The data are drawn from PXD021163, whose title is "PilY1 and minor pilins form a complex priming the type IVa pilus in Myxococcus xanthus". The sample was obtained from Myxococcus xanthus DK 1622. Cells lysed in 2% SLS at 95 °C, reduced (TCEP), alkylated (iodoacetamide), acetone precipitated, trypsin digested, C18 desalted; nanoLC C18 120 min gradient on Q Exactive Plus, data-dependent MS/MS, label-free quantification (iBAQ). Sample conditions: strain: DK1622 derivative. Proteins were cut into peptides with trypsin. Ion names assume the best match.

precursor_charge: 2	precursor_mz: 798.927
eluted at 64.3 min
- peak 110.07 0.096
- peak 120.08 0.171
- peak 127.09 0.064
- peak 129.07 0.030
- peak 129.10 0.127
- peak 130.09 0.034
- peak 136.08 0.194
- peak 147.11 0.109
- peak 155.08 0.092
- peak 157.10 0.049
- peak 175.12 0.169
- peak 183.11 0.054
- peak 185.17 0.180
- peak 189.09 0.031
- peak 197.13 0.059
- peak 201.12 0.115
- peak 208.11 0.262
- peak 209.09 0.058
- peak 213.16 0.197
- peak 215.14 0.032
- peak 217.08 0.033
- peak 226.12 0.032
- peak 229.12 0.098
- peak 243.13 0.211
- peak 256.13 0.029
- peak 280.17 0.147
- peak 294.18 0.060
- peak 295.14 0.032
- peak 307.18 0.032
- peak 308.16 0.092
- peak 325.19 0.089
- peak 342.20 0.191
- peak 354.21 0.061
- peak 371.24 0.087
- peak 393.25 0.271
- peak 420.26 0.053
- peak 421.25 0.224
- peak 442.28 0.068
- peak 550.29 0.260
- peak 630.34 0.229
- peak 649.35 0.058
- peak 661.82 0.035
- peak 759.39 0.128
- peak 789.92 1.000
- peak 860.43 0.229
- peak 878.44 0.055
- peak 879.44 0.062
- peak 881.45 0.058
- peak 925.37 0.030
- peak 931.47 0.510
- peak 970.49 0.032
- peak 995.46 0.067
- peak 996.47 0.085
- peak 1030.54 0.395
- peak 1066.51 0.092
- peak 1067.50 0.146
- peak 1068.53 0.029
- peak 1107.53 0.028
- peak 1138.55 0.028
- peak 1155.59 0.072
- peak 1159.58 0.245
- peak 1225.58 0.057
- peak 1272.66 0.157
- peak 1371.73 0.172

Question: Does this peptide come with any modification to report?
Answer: None.

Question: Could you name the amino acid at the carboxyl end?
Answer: Arginine, i.e. R.

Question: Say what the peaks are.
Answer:
y1	175.12
y3	371.24
y4	442.28
y6	630.34
y7	759.39
y8	860.43
y9	931.47
y10	1030.54
y11	1159.58
y12	1272.66
y13	1371.73
b2	226.12
b3	325.19
y3-NH3	354.21
b2-H2O	208.11
b2-NH3	209.09
b3-H2O	307.18
b3-NH3	308.16
b4-H2O	420.26
b4-NH3	421.25
b5-NH3	550.29
b6-NH3	649.35
b11-NH3	1138.55
prec-H2O²⁺	789.92
internal VL-CO	185.17
internal PV	197.13
internal EV-CO	201.12
internal VL	213.16
internal LE-CO	215.14
internal EV	229.12
internal LE	243.13
internal VLE	342.20

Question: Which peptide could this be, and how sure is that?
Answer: QPVLEVATEGMAPVR
Estimated confidence: very strong

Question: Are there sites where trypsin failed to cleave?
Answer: No.

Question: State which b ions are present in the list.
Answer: b2 and b3.

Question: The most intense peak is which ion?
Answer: The ion observed at m/z 789.92 is prec-H2O²⁺. It represents the whole peptide after loss of water.

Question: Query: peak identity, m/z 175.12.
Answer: m/z 175.12 is assigned as y1, that is, the last residue (R), charge 1+.